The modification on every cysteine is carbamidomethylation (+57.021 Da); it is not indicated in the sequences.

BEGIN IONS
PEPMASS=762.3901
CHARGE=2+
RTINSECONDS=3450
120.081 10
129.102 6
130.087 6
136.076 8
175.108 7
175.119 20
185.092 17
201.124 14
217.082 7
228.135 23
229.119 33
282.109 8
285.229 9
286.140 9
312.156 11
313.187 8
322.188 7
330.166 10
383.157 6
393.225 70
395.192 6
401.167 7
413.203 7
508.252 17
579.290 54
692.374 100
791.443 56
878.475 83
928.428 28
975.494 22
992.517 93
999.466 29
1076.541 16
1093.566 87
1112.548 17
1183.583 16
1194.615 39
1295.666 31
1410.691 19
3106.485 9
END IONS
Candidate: IDTTTNSVIADAFR
ID confidence: 99%
Modified residues: none
Monoisotopic mass: 1522.7627 Da
Precursor error: +1.9 ppm
Bonds covered: 13 of 13
Precursor neutral mass: 1522.766 Da
Stretches of unproven order: none
Peak annotations: 692.374 [y(6)]; 992.517 [y(9)]; 1093.566 [y(10)]; 878.475 [y(8)]; 393.225 [y(3)]; 791.443 [y(7)]; 579.290 [y(5)]; 1194.615 [y(11)]; 229.119 [b(2)]; 1295.666 [y(12)]; 975.494 [y(9)-NH3]; 175.119 [y(1)]; 1410.691 [y(13)]; 508.252 [y(4)]; 1076.541 [y(10)-NH3]; 201.124 [a(2)]; 312.156 [b(3)-H2O]; 120.081 [immonium F]; 330.166 [b(3)]; 322.188 [y(2)]; 413.203 [b(4)-H2O]; 217.082 [internal DT]

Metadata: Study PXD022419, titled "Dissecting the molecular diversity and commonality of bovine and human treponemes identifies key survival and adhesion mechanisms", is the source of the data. Sample conditions: organism: Treponema phagedenis; material: cell pellet. Digested with trypsin. Analysis was carried out on Q Exactive.